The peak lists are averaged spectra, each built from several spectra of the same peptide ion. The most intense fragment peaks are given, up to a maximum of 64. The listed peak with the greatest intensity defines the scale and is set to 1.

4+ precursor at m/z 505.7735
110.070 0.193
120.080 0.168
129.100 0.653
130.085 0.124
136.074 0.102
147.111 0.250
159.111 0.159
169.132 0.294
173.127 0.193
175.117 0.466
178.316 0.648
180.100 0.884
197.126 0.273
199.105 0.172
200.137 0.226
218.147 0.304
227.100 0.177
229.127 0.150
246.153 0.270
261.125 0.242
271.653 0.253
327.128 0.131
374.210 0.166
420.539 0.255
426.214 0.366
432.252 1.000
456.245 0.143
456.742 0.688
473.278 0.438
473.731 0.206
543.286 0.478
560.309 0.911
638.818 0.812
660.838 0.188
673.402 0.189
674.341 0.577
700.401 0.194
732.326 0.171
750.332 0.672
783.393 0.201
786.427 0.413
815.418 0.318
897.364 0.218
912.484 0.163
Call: KIFIVHGHDNDALQSVAR
Probability: 90%
Molecular formula: C89H142N28O26
Monoisotopic mass: 2019.0650 Da
Intensity explained: 37%
Protein match: Uncharacterized protein YuaY (yuaY, Q9JMR6)
Location: 153-170
Species: Escherichia coli
Residues whose order the peaks leave open: K1-D11, S15-V16
Identified fragments: 175.117 is y(1), 246.153 is y(2), 432.252 is y(4), 560.309 is y(5), 638.818 is b(11)^2, 426.214 is b(11)^3, 674.341 is b(12)^2, 229.127 is y(2)-NH3, 543.286 is y(5)-NH3, 271.653 is y(5)-H2O^2, 110.070 is imm H, 120.080 is imm F

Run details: The material is from Escherichia coli. Fragmentation type: HCD.